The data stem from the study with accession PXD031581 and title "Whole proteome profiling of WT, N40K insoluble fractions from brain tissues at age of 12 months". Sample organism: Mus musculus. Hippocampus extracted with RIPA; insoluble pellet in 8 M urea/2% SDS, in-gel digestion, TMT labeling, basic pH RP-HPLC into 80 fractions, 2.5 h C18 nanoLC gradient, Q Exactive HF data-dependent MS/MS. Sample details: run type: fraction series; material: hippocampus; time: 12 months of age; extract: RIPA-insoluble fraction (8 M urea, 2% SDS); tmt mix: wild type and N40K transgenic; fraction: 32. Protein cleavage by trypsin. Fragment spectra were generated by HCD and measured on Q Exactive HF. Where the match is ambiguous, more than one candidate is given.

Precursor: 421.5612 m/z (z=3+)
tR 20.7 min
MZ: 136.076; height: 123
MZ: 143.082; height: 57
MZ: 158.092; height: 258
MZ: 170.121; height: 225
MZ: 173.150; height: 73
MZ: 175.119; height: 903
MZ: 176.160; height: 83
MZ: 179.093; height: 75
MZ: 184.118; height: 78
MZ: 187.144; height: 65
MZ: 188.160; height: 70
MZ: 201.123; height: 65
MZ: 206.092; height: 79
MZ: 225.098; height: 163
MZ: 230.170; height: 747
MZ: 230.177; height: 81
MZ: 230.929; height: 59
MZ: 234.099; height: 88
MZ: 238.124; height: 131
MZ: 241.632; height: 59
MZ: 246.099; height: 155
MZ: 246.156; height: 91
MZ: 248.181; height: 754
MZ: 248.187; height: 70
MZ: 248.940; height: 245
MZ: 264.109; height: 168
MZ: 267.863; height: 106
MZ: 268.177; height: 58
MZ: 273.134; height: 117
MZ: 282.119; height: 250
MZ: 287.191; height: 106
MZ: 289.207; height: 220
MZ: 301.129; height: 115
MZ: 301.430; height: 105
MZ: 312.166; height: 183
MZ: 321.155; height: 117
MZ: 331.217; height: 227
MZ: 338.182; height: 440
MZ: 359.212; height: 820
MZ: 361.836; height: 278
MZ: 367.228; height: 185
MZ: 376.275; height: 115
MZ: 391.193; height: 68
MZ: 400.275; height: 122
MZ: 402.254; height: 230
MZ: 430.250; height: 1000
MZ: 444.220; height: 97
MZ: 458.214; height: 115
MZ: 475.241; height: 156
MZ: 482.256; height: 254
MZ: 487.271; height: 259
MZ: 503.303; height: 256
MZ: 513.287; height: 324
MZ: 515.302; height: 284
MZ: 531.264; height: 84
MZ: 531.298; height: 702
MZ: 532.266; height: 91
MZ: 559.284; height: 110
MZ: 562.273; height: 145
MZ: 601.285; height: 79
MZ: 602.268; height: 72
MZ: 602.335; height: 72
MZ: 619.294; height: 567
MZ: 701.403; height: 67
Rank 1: (+229.16)-EATLGSHYR 99%
Mods: a TMT 6/10/11-plex tag on the N-terminus
Theoretical neutral mass: 1261.6618 Da
Share of listed intensity explained: 62%
Bonds covered: 8 of 8
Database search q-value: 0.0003
From protein: FERM domain-containing protein 8 (Frmd8, Q3UFK8)
Position in protein: 248-256
Residues the ladder does not order: none
Peaks accounted for: imm. Y at 136.076; y(1)-NH3 at 158.092; y(1) at 175.119; SH internal at 225.098; intact tag at 230.170; y(3)^2 at 238.124; GSH-H2O internal at 264.109; HY-CO internal at 273.134; GSH internal at 282.119; HY internal at 301.129; y(2)-NH3 at 321.155; a(1) at 331.217; y(2) at 338.182; b(1) at 359.212; a(2) at 402.254; b(2) at 430.250; y(8)-NH3^2 at 444.220; y(3)-NH3 at 458.214; y(3) at 475.241; a(3) at 503.303; b(3)-H2O at 513.287; b(3) at 531.298; y(4) at 562.273; y(5)-H2O at 601.285; y(5)-NH3 at 602.268; y(5) at 619.294; b(5) at 701.403